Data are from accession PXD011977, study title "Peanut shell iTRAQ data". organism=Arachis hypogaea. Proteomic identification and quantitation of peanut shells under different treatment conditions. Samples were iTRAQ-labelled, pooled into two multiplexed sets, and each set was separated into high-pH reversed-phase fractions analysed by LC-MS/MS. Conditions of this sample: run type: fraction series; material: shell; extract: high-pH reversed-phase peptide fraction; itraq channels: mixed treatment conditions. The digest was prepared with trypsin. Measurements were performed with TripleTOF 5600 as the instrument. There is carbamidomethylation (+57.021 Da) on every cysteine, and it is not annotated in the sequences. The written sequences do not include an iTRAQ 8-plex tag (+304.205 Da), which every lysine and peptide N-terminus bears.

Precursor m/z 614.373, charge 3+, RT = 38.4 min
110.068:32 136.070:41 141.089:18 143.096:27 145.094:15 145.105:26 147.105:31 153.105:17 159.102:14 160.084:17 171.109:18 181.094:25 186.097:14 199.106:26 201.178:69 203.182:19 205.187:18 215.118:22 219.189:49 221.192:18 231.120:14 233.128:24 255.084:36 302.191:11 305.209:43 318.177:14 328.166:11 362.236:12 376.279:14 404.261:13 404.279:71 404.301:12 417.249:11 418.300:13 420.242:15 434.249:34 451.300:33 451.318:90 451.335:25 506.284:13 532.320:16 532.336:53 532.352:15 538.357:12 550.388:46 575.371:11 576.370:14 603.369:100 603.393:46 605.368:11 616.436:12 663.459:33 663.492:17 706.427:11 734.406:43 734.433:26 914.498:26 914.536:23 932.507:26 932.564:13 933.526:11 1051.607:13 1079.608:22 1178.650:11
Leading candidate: VQAMPTFVLVK
Reliability: 0.99
PTMs: only the fixed ones; Molecular formula: C72[13C]14H145N19[15N]2O20S; Calculated monoisotopic mass: 1840.1106 Da; Matched intensity: 35%
Annotated peaks:
110.068 32 n/a
136.070 41 n/a
141.089 18 n/a
143.096 27 n/a
145.094 15 n/a
145.105 26 n/a
147.105 31 n/a
153.105 17 n/a
159.102 14 n/a
160.084 17 n/a
171.109 18 n/a
181.094 25 n/a
186.097 14 n/a
199.106 26 n/a
201.178 69 n/a
203.182 19 n/a
205.187 18 n/a
215.118 22 n/a
219.189 49 n/a
221.192 18 n/a
231.120 14 n/a
233.128 24 n/a
255.084 36 n/a
302.191 11 n/a
305.209 43 whole tag
318.177 14 n/a
328.166 11 n/a
362.236 12 n/a
376.279 14 a1
404.261 13 n/a
404.279 71 b1
404.301 12 n/a
417.249 11 n/a
418.300 13 n/a
420.242 15 n/a
434.249 34 n/a
451.300 33 n/a
451.318 90 y1
451.335 25 n/a
506.284 13 n/a
532.320 16 n/a
532.336 53 b2
532.352 15 n/a
538.357 12 n/a
550.388 46 y2
575.371 11 a3
576.370 14 n/a
603.369 100 b3
603.393 46 n/a
605.368 11 n/a
616.436 12 n/a
663.459 33 y3
663.492 17 n/a
706.427 11 n/a
734.406 43 b4
734.433 26 n/a
914.498 26 b6-H2O
914.536 23 n/a
932.507 26 b6
932.564 13 n/a
933.526 11 n/a
1051.607 13 n/a
1079.608 22 n/a
1178.650 11 b8